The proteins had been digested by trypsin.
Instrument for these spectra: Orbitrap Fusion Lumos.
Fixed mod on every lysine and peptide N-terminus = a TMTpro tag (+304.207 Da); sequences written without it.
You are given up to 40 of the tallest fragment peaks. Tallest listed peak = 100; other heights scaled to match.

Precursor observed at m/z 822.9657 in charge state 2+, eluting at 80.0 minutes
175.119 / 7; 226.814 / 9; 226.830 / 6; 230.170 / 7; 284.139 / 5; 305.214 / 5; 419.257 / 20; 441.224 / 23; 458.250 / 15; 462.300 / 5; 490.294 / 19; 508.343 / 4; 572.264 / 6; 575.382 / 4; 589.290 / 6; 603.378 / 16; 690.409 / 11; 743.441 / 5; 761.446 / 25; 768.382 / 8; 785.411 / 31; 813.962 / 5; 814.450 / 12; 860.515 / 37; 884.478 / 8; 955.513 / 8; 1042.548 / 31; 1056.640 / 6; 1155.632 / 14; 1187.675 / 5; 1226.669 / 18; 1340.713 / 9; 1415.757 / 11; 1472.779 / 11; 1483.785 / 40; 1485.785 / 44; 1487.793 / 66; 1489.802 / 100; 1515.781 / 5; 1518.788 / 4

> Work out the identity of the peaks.
175.12 [y1], 458.25 [y3], 589.29 [y4], 785.41 [y6], 884.48 [y7], 955.51 [y8], 1042.55 [y9], 1155.63 [y10], 1226.67 [y11], 419.26 [b1], 490.29 [b2], 603.38 [b3], 690.41 [b4], 761.45 [b5], 860.52 [b6], 1056.64 [b8], 1187.68 [b9], 441.22 [y3-NH3], 572.26 [y4-NH3], 768.38 [y6-NH3], 743.44 [b5-H2O], 462.30 [a2], 575.38 [a3], 813.96 [p-H2O++], 814.45 [p-NH3++], 284.14 [internal PW], 305.21 [whole tag]

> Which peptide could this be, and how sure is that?
NAISAVPVMPWR
Chance of being right: 99%

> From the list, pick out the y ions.
y1, y3, y4, y6, y7, y8, y9, y10 and y11.

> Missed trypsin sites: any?
Count: 0.

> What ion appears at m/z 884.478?
At m/z 884.478: y7, corresponding to the last 7 residues (VPVMPWR), charge 1+.

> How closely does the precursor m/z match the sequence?
By calculation the m/z is 822.9644, which means an error of +1.6 ppm.